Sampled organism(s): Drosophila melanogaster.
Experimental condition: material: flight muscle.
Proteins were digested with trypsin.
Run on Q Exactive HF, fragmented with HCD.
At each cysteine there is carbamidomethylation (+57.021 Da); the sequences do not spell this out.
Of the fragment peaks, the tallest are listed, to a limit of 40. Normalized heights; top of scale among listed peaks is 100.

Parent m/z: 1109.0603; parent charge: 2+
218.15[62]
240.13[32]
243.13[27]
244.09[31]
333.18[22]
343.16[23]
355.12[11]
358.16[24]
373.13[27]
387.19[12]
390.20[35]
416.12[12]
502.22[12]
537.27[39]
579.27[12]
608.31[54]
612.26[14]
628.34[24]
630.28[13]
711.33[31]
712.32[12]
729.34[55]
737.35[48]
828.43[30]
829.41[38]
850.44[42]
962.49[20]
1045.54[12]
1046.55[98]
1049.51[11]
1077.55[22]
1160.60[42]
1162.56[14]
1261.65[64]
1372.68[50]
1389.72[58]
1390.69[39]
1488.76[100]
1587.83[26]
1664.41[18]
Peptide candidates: {"GSLEDQVVQTNPVLEAFGN(+0.98)AK": "99%"}
Mods: deamidation on N19
Monoisotopic mass: 2216.0961 Da
Mass error: +4.5 ppm
Peak annotations: 218.15: y2 | 240.13: b3-H2O | 243.13: int LE | 244.09: int DQ | 333.18: y3 | 343.16: int DQV | 358.16: int LED | 373.13: int EDQ | 387.19: b4 | 390.20: y4 | 502.22: b5 | 537.27: y5 | 608.31: y6 | 612.26: b6-H2O | 630.28: b6 | 711.33: b7-H2O | 712.32: b7-NH3 | 729.34: b7 | 737.35: y7 | 850.44: y8 | 1046.55: y10 | 1160.60: y11 | 1261.65: y12 | 1372.68: y13-NH3 | 1389.72: y13 | 1488.76: y14 | 1587.83: y15